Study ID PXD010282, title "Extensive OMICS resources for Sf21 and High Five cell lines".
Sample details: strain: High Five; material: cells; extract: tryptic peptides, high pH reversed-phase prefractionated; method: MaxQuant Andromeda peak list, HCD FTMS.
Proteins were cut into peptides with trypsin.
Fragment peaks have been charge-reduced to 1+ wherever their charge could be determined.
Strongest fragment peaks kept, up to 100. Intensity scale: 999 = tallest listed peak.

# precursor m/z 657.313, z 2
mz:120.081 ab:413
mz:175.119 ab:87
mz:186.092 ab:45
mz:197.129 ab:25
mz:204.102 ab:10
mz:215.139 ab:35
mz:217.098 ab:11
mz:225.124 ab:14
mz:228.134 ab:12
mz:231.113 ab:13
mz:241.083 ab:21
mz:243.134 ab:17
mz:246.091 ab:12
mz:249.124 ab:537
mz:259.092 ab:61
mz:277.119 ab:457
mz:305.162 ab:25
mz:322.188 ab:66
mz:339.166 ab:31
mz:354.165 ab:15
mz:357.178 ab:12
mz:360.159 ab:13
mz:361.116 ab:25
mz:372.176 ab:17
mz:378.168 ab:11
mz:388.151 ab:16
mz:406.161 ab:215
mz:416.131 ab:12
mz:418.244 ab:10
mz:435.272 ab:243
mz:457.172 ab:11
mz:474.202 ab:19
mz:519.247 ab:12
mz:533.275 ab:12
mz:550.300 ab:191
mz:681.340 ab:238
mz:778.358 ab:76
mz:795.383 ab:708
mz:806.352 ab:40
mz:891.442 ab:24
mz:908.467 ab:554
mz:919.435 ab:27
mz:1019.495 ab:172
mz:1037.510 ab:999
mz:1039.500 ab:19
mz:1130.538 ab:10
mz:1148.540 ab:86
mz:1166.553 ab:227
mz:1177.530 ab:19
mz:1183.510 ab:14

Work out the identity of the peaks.
| m/z | ion |
|---|---|
| 175.119 | y1 +R |
| 322.188 | y2 +F |
| 435.272 | y3 +L |
| 550.300 | y4 +D |
| 681.340 | y5 +M |
| 795.383 | y6 +N |
| 908.467 | y7 +L |
| 1037.510 | y8 +E |
| 1166.553 | y9 +E |
| 277.119 | b2 +FE |
| 406.161 | b3 +E |
| 519.247 | b4 +L |
| 305.162 | y2-NH3 |
| 418.244 | y3-NH3 |
| 533.275 | y4-NH3 |
| 778.358 | y6-NH3 |
| 891.442 | y7-NH3 |
| 1019.495 | y8-H2O |
| 1148.540 | y9-H2O |
| 388.151 | b3-H2O |
| 249.124 | a2 |
| 378.168 | a3 |
| 215.139 | internal EL-CO |
| 225.124 | internal EL-H2O |
| 228.134 | internal LN |
| 241.083 | internal EE-H2O |
| 243.134 | internal EL |
| 246.091 | internal NM |
| 259.092 | internal EE |
| 339.166 | internal ELN-H2O |
| 354.165 | internal EEL-H2O |
| 357.178 | internal ELN |
| 360.159 | internal MDL |
| 361.116 | internal NMD |
| 372.176 | internal EEL |
| 474.202 | internal LNMD |
| 120.081 | F immonium |

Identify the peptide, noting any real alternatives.
FEELNMDLFR
Chance of being right: 0.99
Runners-up: nothing close